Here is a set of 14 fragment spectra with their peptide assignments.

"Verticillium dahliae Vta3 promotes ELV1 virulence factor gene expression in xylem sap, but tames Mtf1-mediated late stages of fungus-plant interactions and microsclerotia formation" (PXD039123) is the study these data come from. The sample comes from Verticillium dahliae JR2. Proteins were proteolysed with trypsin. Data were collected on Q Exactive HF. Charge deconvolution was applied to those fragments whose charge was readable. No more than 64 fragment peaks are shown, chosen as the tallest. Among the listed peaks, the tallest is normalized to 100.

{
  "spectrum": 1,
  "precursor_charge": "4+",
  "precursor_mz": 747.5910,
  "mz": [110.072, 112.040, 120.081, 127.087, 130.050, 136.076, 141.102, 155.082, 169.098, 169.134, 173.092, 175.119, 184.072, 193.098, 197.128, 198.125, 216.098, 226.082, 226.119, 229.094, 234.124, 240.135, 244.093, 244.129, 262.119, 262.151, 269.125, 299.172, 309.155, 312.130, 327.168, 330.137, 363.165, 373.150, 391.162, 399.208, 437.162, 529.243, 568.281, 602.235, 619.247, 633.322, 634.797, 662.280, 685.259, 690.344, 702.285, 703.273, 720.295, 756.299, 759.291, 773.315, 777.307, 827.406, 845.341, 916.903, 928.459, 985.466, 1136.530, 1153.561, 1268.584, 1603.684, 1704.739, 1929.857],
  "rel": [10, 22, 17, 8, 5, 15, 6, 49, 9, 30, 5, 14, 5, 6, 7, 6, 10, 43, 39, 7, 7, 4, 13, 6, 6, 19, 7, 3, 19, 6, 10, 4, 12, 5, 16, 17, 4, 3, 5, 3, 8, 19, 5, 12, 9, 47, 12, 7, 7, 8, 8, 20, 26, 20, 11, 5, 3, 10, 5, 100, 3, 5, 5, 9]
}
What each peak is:
1153.56: y11
155.08: PG internal
690.34: y6
226.08: b2-H2O
226.12: PGA internal
169.13: PV-CO internal
773.32: b7-H2O
827.41: y7
633.32: y5
262.15: y2
120.08: immonium F
399.21: y3
391.16: b3
136.08: immonium Y
175.12: y1
244.09: b2
702.29: b6-H2O
363.17: a3
845.34: b8-NH3
110.07: immonium H
985.47: y9
216.10: a2
327.17: PGAT internal
1929.86: y19
169.10: AP internal
127.09: PG-CO internal
619.25: b5
703.27: b6-NH3
720.30: b6
197.13: PV internal
234.12: NF-CO internal
229.09: NN internal
141.10: AP-CO internal
244.13: TAA internal
262.12: NF internal
130.05: b1
634.80: y12++
1704.74: y16
568.28: y11-H2O++
173.09: TA internal
1136.53: y11-NH3
373.15: b3-H2O
916.90: y18++
240.14: AAP internal
1268.58: y12
928.46: y8
Peptide call: (+42.01)-SNFNNTAAPVPGATGYDDPAGTHGPHHSR
P(correct): 0.99
Modifications: acetylation on the N-terminus
Observed mass: 2986.335 Da
Residues whose order the peaks leave open: A7-V10, G12-A13, T14-D17, P19-A20, P25-H26

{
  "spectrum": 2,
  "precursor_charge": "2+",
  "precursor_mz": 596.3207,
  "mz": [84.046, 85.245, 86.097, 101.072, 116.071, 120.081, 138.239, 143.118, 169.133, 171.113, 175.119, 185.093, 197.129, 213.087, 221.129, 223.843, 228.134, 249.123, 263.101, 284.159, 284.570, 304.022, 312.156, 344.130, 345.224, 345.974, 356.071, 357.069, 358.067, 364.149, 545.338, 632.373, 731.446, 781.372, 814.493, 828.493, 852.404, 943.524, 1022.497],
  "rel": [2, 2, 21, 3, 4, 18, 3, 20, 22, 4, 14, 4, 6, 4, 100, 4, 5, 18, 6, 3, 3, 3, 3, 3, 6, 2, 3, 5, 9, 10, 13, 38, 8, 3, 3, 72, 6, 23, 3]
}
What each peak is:
221.13: a2
828.49: y8
632.37: y6
943.52: y9
169.13: PV-CO internal
86.10: immonium L/I
249.12: b2
120.08: immonium F
175.12: y1
545.34: y5
364.15: b3
731.45: y7
263.10: FD internal
197.13: PV internal
185.09: DP-CO internal
213.09: DP internal
312.16: DPV internal
284.16: PVS internal
Peptide call: TFDPVSGVTLR
P(correct): 0.99
Modifications: none
Observed mass: 1190.627 Da
Residues whose order the peaks leave open: T1-F2, G7-L10

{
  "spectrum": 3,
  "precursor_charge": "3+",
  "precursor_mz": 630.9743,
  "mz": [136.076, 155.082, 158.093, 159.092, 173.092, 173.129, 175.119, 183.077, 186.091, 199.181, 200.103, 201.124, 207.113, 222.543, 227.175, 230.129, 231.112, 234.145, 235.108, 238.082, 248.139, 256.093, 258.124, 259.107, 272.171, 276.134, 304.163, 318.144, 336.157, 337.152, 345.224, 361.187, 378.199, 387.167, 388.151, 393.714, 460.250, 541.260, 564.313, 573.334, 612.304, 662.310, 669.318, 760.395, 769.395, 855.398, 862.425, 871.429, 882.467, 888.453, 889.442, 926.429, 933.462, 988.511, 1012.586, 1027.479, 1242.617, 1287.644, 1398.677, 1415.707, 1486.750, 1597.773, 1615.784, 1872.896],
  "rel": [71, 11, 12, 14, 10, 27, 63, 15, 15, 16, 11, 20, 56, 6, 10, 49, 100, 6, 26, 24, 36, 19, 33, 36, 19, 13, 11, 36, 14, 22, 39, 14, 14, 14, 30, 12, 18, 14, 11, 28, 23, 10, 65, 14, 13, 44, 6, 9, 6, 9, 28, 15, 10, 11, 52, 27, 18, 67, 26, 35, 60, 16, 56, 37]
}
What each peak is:
1287.64: y11
175.12: y1
1486.75: y13
1615.78: y14
1012.59: y9
248.14: a2
259.11: b2-NH3
1415.71: y12
258.12: b2-H2O
388.15: b3-NH3
1398.68: y12-NH3
612.30: y6-H2O
1597.77: y14-H2O
387.17: b3-H2O
769.40: y7-NH3
276.13: b2
158.09: y1-NH3
393.71: y7++
304.16: y2
564.31: y10++
882.47: y8-NH3
Peptide call: QFEAQC(+57.02)DIIRPSAAER
P(correct): 0.99
Modifications: carbamidomethylation on C6
Observed mass: 1889.901 Da
Residues whose order the peaks leave open: Q1-F2, R10-A14

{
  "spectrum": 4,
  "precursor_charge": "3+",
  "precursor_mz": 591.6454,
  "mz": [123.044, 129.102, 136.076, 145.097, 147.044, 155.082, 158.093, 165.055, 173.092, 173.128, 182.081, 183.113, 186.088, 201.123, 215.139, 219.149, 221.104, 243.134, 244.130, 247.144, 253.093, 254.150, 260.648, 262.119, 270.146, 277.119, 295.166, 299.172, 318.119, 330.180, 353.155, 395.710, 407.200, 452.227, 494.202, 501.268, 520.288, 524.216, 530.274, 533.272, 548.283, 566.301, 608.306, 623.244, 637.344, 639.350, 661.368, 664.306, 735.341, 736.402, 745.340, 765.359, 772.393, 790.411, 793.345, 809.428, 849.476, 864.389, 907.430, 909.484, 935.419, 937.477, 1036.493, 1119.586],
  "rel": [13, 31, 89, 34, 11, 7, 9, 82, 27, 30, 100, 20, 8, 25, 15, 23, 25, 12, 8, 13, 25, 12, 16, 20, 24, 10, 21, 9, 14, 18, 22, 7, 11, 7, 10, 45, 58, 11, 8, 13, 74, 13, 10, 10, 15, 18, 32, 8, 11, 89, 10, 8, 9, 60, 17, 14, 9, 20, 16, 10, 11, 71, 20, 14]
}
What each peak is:
136.08: immonium Y
736.40: y7
129.10: y1-H2O
173.13: a2
201.12: b2
270.15: b3-H2O
183.11: b2-H2O
639.35: y6
907.43: b8-NH3
809.43: b7
533.27: PGSYK internal
524.22: FNFD internal
849.48: y8
Peptide call: ISSIFNFDIPGSYKGK
P(correct): 0.90
Modifications: none
Protein: Uncharacterized protein (BJF96_g1125, A0A2J8F6R5)
Location: 240-255
Observed mass: 1771.914 Da
Residues whose order the peaks leave open: I1-S2, S3-F7, G11-K16

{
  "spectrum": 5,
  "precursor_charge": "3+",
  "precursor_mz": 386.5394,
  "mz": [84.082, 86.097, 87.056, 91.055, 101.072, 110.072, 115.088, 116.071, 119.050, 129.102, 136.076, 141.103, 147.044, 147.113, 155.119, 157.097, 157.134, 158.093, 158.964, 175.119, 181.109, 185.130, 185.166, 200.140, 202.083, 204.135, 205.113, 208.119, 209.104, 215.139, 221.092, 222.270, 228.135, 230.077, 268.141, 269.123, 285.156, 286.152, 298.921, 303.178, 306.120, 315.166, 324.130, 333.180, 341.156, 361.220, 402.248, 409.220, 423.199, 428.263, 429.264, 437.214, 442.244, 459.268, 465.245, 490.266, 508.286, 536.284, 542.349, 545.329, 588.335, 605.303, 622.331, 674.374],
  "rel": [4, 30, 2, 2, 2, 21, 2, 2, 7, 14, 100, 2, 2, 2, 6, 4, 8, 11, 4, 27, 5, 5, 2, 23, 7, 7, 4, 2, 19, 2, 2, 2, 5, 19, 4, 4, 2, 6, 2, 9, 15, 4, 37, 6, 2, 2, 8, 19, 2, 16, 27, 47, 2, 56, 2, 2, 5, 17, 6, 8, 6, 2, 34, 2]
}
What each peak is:
136.08: immonium Y
459.27: y4
437.21: b4
324.13: b3
622.33: y5
86.10: immonium L/I
175.12: y1
200.14: VQ-CO internal
110.07: immonium H
209.10: b2
409.22: a4
536.28: b5
306.12: b3-H2O
129.10: GV-CO internal
158.09: y1-NH3
303.18: y2
402.25: y3
286.15: y2-NH3
508.29: a5
228.14: VQ internal
181.11: a2
157.10: GV internal
101.07: immonium Q
605.30: y5-NH3
221.09: YG internal
442.24: y4-NH3
285.16: GVQ internal
Peptide call: HADIVYGVQR
P(correct): 0.99
Modifications: none
Protein: RFX-type winged-helix domain-containing protein (BJF96_g1402, A0A2J8E2X3)
Location: 636-645
Observed mass: 1156.596 Da
Residues whose order the peaks leave open: H1-A2

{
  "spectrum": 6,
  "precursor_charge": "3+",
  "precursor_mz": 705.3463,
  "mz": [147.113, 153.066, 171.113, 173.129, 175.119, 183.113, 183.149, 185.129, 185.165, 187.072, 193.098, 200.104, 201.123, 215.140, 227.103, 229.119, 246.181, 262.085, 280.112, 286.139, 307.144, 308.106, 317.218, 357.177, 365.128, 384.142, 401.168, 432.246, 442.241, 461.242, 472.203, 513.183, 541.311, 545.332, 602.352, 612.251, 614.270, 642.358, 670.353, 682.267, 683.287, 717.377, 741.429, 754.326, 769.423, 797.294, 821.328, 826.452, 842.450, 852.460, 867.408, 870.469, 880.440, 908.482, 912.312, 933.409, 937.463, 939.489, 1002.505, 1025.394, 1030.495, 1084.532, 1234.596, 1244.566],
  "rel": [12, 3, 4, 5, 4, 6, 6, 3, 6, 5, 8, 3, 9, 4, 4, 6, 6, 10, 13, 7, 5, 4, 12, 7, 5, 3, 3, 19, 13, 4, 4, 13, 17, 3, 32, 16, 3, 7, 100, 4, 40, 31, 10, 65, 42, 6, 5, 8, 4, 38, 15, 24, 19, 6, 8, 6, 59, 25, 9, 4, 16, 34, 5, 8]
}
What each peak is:
670.35: b6
937.46: y9
769.42: b7
852.46: b8-H2O
1084.53: y10
602.35: y6
717.38: y7
870.47: b8
880.44: y8
432.25: y4
541.31: b5
1030.50: b9
442.24: b4
280.11: C(+57.02)F-CO internal
147.11: y1
317.22: y3
741.43: a7
262.09: TC(+57.02) internal
201.12: VT internal
1002.51: a9
1244.57: y11
286.14: ADV internal
357.18: GIDA internal
642.36: a6
229.12: VE internal
246.18: y2
183.11: VT-H2O internal
1234.60: b11
365.13: C(+57.02)FG internal
187.07: AD internal
173.13: VT-CO internal
171.11: GI internal
308.11: C(+57.02)F internal
614.27: y11-NH3++
401.17: DGID internal
545.33: y5
Peptide call: VRADVEVTC(+57.02)FGYDGIDAVK
P(correct): 0.99
Modifications: carbamidomethylation on C9
Protein: Eukaryotic translation initiation factor 2 subunit alpha (BJF96_g7903, A0A2J8BVP1)
Location: 187-205
Observed mass: 2113.017 Da
Residues whose order the peaks leave open: V1-D4

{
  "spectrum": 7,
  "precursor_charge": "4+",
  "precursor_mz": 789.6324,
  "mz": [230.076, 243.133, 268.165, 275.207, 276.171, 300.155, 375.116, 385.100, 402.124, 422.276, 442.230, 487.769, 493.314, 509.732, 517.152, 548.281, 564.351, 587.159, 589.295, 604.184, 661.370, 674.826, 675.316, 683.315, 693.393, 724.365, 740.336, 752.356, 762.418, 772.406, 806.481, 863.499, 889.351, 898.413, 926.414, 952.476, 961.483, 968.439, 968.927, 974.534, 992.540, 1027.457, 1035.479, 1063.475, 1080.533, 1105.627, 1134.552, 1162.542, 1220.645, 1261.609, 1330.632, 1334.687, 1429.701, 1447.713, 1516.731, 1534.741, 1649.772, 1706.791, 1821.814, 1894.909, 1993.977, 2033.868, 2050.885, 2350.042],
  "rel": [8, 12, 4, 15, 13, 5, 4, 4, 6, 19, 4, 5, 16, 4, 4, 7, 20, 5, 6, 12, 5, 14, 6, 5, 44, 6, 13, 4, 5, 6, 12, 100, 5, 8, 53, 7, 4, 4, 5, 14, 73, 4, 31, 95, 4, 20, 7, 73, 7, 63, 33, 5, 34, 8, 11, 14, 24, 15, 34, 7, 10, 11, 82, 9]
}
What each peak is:
863.50: y8
1063.48: b8
2050.89: b18
992.54: y9
1162.54: b9
1261.61: b10
926.41: b7
693.39: y6
1821.81: b16
1429.70: b12-H2O
1330.63: b11-H2O
1035.48: a8
1649.77: b14
564.35: y5
1105.63: y10
422.28: y3
493.31: y4
275.21: y2
1706.79: b15
1534.74: b13
674.83: b11++
974.53: y9-H2O
740.34: b6
276.17: FK internal
243.13: LE internal
806.48: y7
1516.73: b13-H2O
2033.87: b18-NH3
1993.98: y19
2350.04: b21
230.08: DN internal
1447.71: b12
1220.65: y11
1894.91: y18
1134.55: a9
724.37: b12++
402.12: DGDN internal
683.32: b5
1334.69: y12
300.16: LEG internal
487.77: y9-H2O++
375.12: SDGD internal
968.44: b17++
Peptide call: RYEAYGWHVVSVSDGDNDLEGIEAAFKK
P(correct): 0.99
Modifications: none
Protein: Transketolase (BJF96_g2608, A0A2J8FS45)
Location: 207-234
Observed mass: 3154.500 Da
Residues whose order the peaks leave open: R1-Y5

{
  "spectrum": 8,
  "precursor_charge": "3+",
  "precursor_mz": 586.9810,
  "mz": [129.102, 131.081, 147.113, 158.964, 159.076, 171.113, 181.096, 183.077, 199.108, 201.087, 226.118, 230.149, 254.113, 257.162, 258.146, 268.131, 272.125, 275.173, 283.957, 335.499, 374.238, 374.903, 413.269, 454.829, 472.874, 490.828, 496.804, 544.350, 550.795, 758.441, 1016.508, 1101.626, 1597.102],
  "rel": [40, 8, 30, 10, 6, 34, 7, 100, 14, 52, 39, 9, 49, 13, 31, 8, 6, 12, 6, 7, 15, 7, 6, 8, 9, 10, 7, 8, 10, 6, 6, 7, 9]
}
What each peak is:
183.08: b2-H2O
201.09: b2
254.11: b3-H2O
129.10: y1-H2O
171.11: AV internal
258.15: y2-NH3
147.11: y1
374.24: y3
199.11: PT internal
257.16: y2-H2O
275.17: y2
131.08: SA-CO internal
544.35: y5
1101.63: y11
181.10: PT-H2O internal
159.08: SA internal
758.44: y7
272.13: b3
Peptide call: (+42.01)-ASAPTSTGSAKVDAVVQK
P(correct): 0.90
Modifications: acetylation on the N-terminus
Observed mass: 1757.921 Da
Residues whose order the peaks leave open: A1-S2, P4-T7, G8-K11, V12-D13, A14-V15

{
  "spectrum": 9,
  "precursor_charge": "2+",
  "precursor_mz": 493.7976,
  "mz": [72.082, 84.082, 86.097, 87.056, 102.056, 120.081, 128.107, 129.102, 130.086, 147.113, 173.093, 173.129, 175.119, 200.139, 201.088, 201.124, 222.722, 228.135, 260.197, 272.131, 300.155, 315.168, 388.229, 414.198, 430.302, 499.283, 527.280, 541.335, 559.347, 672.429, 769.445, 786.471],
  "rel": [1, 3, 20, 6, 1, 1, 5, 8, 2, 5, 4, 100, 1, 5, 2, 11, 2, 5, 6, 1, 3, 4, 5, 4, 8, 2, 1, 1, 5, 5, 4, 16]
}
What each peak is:
173.13: a2
86.10: immonium L/I
786.47: y7
201.12: b2
129.10: y1-H2O
430.30: y4
87.06: immonium N
260.20: y2
672.43: y6
559.35: y5
228.14: IN internal
147.11: y1
200.14: IN-CO internal
315.17: b3
769.45: y7-NH3
414.20: NLEG internal
84.08: immonium K-NH3
300.16: LEG internal
130.09: y1-NH3
541.34: y5-H2O
102.06: immonium E
Peptide call: SINLEGLLK
P(correct): 0.99
Modifications: none
Protein: Citrate synthase (BJF96_g6289, A0A2J8DUW6)
Location: 459-467
Observed mass: 985.581 Da
Residues whose order the peaks leave open: S1-I2, G6-L7

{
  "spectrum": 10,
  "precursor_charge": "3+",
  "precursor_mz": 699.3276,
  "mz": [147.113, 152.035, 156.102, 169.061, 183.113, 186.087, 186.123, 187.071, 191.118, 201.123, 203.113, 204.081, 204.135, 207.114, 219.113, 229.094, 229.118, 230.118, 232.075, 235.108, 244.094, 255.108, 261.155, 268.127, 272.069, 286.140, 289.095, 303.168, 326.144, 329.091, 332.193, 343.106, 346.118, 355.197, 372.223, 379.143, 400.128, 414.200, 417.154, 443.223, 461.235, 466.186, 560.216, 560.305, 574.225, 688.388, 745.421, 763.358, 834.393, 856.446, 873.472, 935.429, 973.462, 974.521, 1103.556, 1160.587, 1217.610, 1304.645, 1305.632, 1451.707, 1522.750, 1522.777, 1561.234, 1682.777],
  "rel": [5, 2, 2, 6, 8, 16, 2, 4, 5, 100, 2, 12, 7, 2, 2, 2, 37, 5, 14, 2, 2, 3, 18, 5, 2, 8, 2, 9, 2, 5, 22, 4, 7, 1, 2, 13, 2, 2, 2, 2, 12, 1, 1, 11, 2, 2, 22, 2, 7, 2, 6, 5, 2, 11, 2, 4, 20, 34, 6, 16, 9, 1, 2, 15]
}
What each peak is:
201.12: a2
229.12: b2
1304.65: y14
745.42: y8
332.19: y4
1217.61: y13
261.16: y3
1451.71: y15
186.09: GQ internal
1682.78: y17
232.08: C(+57.02)A internal
379.14: C(+57.02)AF internal
204.08: C(+57.02)A-CO internal
461.24: y5
974.52: y10
560.31: y6
1522.75: y16
286.14: b3
346.12: GQC(+57.02) internal
204.14: y2
873.47: y9
169.06: GE-H2O internal
191.12: AF-CO internal
268.13: b3-H2O
147.11: y1
187.07: GE internal
1160.59: y12
186.12: y2-H2O
417.15: GQC(+57.02)A internal
414.20: b4
856.45: y9-NH3
289.10: QC(+57.02) internal
244.09: GGE internal
219.11: AF internal
235.11: FS internal
1103.56: y11
207.11: FS-CO internal
574.23: b5
443.22: y5-H2O
Peptide call: DLGQC(+57.02)AFSGGETQGKVEAGGK
P(correct): 0.99
Modifications: carbamidomethylation on C5
Observed mass: 2094.961 Da
Residues whose order the peaks leave open: D1-L2, G14-K15

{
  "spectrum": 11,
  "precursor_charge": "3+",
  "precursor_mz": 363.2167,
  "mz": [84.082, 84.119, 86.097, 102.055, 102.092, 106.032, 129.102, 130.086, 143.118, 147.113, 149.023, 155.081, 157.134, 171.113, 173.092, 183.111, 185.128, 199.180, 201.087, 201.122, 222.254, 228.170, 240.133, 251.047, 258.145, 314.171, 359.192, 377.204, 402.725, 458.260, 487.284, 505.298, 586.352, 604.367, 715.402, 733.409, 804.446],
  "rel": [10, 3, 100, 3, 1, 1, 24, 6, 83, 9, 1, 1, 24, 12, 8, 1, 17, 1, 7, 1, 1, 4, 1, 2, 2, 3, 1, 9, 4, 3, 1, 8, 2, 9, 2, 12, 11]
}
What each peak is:
86.10: immonium L/I
143.12: a2
157.13: LA-CO internal
129.10: y1-H2O
185.13: LA internal
733.41: y6
171.11: b2
804.45: y7
84.08: immonium K-NH3
604.37: y5
377.20: y3
147.11: y1
505.30: y4
173.09: AE-CO internal
201.09: AE internal
130.09: y1-NH3
402.73: y7++
228.17: VK internal
102.06: immonium E
314.17: LAE internal
458.26: EVKT internal
715.40: y6-H2O
258.15: y2-H2O
586.35: y5-H2O
359.19: y3-H2O
487.28: y4-H2O
Peptide call: GLLAEVKTEK
P(correct): 0.99
Modifications: none
Protein: HpcH/HpaI aldolase/citrate lyase domain-containing protein (BJF96_g15, A0A2J8CHM9)
Location: 289-298
Observed mass: 1086.628 Da
Residues whose order the peaks leave open: G1-L2, T8-E9

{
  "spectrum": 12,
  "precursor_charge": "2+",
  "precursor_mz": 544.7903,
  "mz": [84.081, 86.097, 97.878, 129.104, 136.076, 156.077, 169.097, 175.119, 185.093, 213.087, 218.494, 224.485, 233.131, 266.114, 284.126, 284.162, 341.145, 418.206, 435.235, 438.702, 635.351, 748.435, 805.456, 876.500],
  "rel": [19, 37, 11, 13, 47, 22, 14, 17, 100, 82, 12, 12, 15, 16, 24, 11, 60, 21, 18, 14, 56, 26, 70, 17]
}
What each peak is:
185.09: a2
213.09: b2
805.46: y7
341.15: b4
635.35: y5
136.08: immonium Y
86.10: immonium L/I
748.44: y6
284.13: b3
418.21: y3-NH3
435.24: y3
876.50: y8
175.12: y1
266.11: b3-H2O
169.10: PA internal
Peptide call: DPAGITVPYR
P(correct): 0.99
Modifications: none
Protein: PhoD-like phosphatase domain-containing protein (BJF96_g4385, A0AA45AM03)
Location: 1583-1592
Observed mass: 1087.566 Da
Residues whose order the peaks leave open: D1-P2, T6-V7, P8-Y9

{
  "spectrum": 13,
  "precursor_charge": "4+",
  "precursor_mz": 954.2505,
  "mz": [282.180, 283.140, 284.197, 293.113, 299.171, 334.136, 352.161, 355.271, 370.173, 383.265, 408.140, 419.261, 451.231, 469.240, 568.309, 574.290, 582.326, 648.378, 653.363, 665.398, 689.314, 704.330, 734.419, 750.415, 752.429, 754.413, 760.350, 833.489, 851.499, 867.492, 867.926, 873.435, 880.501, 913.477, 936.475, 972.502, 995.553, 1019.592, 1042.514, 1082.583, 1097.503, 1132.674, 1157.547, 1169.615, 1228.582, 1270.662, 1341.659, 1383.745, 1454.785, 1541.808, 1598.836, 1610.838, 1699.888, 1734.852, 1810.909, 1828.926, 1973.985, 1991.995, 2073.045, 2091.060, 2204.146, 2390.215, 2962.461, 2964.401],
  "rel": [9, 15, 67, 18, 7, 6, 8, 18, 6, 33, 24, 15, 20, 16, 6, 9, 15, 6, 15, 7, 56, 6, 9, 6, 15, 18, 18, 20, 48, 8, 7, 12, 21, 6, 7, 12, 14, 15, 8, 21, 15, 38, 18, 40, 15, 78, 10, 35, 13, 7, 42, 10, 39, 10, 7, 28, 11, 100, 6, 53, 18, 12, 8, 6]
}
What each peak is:
1992.00: y20
1270.66: y13
284.20: b3
689.31: PALYED internal
2091.06: y21
851.50: b9
1598.84: y17
1169.62: y12
1699.89: y18
1132.67: b12
1383.75: y14
383.27: b4
1828.93: y19
408.14: YED internal
1082.58: y11
833.49: b9-H2O
355.27: a4
754.41: y7
2204.15: y22
293.11: YE internal
469.24: PNASV internal
752.43: b8
1019.59: b11
283.14: PNA internal
419.26: y4
653.36: y6
582.33: y5
995.55: y10
1454.79: y15
2390.22: y24
1973.99: y20-H2O
1341.66: y26++
1610.84: b16
282.18: PAL internal
574.29: PALYE internal
734.42: b8-H2O
867.49: y8
1810.91: y19-H2O
1541.81: y16
665.40: b7
2073.05: y21-H2O
370.17: PNAS internal
Peptide call: VAIVPNASVPALYEDALVYETGSAITSSGALTAYSGKK
P(correct): 0.99
Modifications: none
Observed mass: 3812.973 Da
Residues whose order the peaks leave open: V1-I3, P5-A7, P10-A11, Y13-E14, D15-A16, G29-A30, S35-K38

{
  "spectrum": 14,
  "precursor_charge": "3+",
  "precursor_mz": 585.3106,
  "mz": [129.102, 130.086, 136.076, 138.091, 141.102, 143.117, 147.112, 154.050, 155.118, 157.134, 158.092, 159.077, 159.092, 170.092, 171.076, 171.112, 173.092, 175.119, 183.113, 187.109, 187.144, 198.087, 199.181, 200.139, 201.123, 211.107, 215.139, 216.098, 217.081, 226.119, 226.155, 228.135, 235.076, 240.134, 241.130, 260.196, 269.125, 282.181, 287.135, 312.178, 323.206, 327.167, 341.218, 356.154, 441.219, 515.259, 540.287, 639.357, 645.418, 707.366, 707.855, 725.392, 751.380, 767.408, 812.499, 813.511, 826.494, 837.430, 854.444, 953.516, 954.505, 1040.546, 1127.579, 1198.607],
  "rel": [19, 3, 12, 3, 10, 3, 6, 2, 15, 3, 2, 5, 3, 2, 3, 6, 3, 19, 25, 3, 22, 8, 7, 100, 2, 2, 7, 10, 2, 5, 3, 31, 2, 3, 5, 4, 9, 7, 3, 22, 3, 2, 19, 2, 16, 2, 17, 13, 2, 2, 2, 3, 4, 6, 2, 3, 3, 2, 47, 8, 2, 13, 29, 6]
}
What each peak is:
200.14: a2
854.44: y7
228.14: b2
1127.58: y10
312.18: y2
175.12: y1
341.22: b3
540.29: y4
441.22: y3
639.36: y5
1040.55: y9
216.10: SQ internal
953.52: y8
198.09: SQ-H2O internal
1198.61: y11
767.41: y6
171.11: LG internal
159.08: GT internal
323.21: b3-H2O
143.12: LG-CO internal
287.14: GGTA internal
173.09: TA internal
187.11: SV internal
158.09: y1-NH3
837.43: y7-NH3
707.37: y14++
211.11: b2-NH3
Peptide call: NLLGGTASSVSQVVEHR
P(correct): 0.99
Modifications: none
Protein: Senescence domain-containing protein (BJF96_g8566, A0A2J8DS38)
Location: 398-414
Observed mass: 1752.910 Da
Residues whose order the peaks leave open: N1-L2, G4-T6